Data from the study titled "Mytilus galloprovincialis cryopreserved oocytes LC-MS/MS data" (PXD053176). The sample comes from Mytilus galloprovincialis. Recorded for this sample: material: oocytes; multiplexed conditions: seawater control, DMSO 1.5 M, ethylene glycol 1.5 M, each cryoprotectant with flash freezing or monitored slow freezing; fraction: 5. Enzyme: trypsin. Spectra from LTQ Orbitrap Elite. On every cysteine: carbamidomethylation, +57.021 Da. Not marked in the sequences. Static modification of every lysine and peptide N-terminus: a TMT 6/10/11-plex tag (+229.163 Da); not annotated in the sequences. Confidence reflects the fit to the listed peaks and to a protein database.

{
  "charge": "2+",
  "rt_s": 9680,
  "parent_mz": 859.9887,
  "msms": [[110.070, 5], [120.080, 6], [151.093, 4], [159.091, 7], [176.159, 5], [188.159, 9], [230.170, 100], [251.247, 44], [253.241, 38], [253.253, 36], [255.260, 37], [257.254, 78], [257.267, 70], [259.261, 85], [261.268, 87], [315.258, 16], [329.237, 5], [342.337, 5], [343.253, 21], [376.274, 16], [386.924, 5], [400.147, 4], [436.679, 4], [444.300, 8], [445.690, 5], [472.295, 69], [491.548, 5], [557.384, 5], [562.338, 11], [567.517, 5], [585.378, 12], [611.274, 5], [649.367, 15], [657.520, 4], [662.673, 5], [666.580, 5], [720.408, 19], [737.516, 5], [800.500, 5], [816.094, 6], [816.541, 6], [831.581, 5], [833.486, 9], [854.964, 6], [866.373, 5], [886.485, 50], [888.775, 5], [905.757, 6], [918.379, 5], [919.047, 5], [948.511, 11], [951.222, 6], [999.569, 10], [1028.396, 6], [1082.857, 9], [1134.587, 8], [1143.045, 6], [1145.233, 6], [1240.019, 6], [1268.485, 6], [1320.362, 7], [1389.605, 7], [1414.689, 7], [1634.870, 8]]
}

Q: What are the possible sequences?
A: LEIWDIASGEK (high)

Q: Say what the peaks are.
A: y1 at 376.274, y3 at 562.338, y4 at 649.367, y5 at 720.408, y6 at 833.486, y7 at 948.511, y8 at 1134.587, b1 at 343.253, b2 at 472.295, b3 at 585.378, b5 at 886.485, b6 at 999.569, a1 at 315.258, a2 at 444.300, a3 at 557.384, immonium W at 159.091, whole tag at 230.170

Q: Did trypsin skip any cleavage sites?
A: There are none.

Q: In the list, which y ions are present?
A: y1, y3, y4, y5, y6, y7 and y8.

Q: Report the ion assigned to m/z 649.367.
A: The peak at m/z 649.367 comes from y4, that is, the last 4 residues (SGEK), charge 1+.

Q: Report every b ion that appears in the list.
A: b1, b2, b3, b5 and b6.